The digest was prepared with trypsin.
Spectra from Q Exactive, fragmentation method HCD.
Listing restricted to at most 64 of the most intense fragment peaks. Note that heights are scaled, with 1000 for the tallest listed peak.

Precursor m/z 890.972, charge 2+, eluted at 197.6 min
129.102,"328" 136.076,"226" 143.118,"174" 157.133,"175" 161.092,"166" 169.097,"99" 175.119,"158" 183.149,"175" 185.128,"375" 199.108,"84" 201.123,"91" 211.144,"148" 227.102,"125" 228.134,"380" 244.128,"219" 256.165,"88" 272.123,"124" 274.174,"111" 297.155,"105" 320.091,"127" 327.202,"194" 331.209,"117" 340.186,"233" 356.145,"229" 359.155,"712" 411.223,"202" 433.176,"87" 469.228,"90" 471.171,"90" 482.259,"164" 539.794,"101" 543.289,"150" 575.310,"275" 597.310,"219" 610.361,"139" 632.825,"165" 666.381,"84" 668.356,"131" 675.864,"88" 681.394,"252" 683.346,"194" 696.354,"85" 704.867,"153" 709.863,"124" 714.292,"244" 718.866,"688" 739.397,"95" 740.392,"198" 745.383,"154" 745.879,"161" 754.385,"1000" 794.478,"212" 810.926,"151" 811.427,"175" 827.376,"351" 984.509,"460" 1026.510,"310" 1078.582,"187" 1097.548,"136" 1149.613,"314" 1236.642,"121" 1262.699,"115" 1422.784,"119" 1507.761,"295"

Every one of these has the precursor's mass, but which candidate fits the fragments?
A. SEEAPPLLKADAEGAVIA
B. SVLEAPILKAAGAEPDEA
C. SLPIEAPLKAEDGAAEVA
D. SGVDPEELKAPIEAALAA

Candidate D. Matched b and y ions by option: 1 for A, 0 for B, 1 for C and 14 for D.

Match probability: 99%
Peaks accounted for: 161.092 is y2 | 244.128 is b3 | 256.165 is y3-H2O | 272.123 is internal GVD | 274.174 is y3 | 327.202 is y4-H2O | 340.186 is internal PIE | 356.145 is internal PEE | 359.155 is b4 | 411.223 is internal APIE | 469.228 is internal PEEL | 471.171 is internal DPEE | 482.259 is internal PIEAA | 668.356 is internal PEELKA | 683.346 is b13++ | 709.863 is b14-H2O++ | 714.292 is b7 | 718.866 is b14++ | 745.383 is b15-H2O++ | 745.879 is b15-H2O++ isotope | 754.385 is b15++ | 810.926 is b16++ | 811.427 is b16++ isotope | 827.376 is b8 | 1026.510 is b10 | 1236.642 is b12 | 1422.784 is y14 | 1507.761 is b15